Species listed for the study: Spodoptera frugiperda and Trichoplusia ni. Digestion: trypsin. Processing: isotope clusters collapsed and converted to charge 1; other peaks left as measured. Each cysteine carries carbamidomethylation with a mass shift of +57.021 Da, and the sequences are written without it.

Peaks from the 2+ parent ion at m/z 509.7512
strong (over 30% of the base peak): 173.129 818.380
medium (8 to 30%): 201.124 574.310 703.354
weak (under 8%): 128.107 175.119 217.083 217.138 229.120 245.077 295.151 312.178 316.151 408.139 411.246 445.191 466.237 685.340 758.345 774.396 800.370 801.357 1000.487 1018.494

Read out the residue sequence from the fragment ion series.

At charge 2+, a precursor m/z of 509.7512 gives a neutral mass of 1017.488 Da.

y series | from C-terminus | start H2O + H+ (19.018):
y1 175.119: +156.101 = R
y2 312.178: +137.059 = H
y3 411.246: +99.068 = V
y4 574.310: +163.064 = Y
y5 703.354: +129.044 = E
y6 818.380: +115.026 = D
MH+ exceeds the last y ion by 200.12, corresponding to a gap that may be L/I + S, or T + V (this step gives no order)

b series, N-terminal residue first, counted from a proton (1.007):
b2 201.124: +200.117 = a gap that may be L/I + S, or T + V (this step gives no order)
b3 316.151: +115.027 = D
b4 445.191: +129.040 = E

These singly charged ions give only part of the sequence: [gap 200.117]DEYVHR.

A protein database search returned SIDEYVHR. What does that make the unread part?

200.117 = SI (calculated 200.116)
Peptide mass: 1017.488 Da (calculated).

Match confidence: very strong, 99%
Peak annotations:
175.12: y1+
312.18: y2+
411.25: y3+
574.31: y4+
703.35: y5+
818.38: y6+
466.24: y7++
201.12: b2+
316.15: b3+
445.19: b4+
295.15: y2-NH3+
685.34: y5-H2O+
800.37: y6-H2O+
801.36: y6-NH3+
173.13: a2+
1018.49: prec+
217.08: internal-DE-CO
229.12: internal-ID
245.08: internal-DE
408.14: internal-DEY